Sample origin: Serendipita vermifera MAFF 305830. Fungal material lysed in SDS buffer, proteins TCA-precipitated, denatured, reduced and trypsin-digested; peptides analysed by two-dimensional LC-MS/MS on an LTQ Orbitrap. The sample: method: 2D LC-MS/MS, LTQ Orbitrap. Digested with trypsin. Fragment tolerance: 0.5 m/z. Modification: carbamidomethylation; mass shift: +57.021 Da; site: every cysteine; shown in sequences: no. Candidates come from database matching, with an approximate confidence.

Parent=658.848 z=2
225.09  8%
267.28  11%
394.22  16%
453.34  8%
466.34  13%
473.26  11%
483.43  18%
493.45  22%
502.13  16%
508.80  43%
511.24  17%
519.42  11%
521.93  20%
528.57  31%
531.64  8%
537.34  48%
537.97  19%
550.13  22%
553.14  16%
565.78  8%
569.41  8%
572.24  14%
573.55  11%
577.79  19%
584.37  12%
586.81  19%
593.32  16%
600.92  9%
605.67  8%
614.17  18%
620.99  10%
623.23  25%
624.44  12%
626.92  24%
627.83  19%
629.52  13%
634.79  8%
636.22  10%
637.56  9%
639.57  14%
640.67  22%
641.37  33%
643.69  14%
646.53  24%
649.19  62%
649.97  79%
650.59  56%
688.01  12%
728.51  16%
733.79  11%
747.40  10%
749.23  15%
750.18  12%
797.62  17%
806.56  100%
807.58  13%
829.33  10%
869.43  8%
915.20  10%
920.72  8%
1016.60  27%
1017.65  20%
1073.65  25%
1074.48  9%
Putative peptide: SGVGPIGSSSELAR (0.90)
Modified residues: none; Chemical formula: C54H93N17O21; Matched intensity: 37%; Backbone bonds with an ion: 4 of 13; Neutral mass: 1315.681 Da
Annotation: 806.56 = y8 | 649.97 = precursor-18^2+ | 537.34 = y11^2+ | 508.80 = y10^2+ | 528.57 = y11-18^2+ | 1016.60 = y10 | 1073.65 = y11 | 493.45 = b6-18 | 1017.65 = y10 iso1 | 483.43 = a6 | 511.24 = b6 | 807.58 = y8 iso1 | 829.33 = b10 | 1074.48 = y11 iso1